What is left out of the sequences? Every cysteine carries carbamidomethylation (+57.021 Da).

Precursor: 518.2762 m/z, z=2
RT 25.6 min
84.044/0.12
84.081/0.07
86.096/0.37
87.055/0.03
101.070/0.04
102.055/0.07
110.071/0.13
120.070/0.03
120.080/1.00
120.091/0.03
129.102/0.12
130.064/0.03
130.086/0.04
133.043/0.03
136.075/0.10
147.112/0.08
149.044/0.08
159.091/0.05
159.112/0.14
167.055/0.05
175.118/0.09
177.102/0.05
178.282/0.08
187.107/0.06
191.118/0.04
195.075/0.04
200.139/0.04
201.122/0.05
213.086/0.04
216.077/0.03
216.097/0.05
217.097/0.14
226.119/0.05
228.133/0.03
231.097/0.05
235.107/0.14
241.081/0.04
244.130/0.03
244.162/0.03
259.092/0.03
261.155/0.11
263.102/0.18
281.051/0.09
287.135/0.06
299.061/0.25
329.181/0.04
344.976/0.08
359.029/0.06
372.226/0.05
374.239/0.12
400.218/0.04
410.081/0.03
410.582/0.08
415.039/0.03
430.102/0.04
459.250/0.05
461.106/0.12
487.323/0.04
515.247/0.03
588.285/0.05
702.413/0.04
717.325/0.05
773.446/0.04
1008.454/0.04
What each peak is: 120.08 immonium F, 86.10 immonium L/I, 263.10 b2, 235.11 a2, 374.24 y3, 129.10 y1-18, 261.16 y2, 147.11 y1, 84.08 immonium K-17, 287.14 internal-ATN, 216.10 internal-TN, 400.22 internal-ATNI, 130.09 y1-17, 200.14 internal-NI-28, 773.45 y7, 329.18 internal-TNI, 487.32 y4, 702.41 y6, 87.06 immonium N, 228.13 internal-NI, 244.13 y2-17, 244.16 y4^2
Suggested sequence: FDATNILNK, 99%
Cleavages seen: 6 of 8; Source protein: T-complex protein 1 subunit eta (CCT7, Q99832); Position in protein: 455-463; Termini: one end was not made by the enzyme; Order not shown by the fragments: F1-D2, T4-N5

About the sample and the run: Species: Homo sapiens. Sample conditions: material: conditioned medium; strain: follower subpopulation. Cleavage enzyme: trypsin. Spectra were recorded on Thermo Orbitrap Fusion Lumos Tribrid using HCD fragmentation.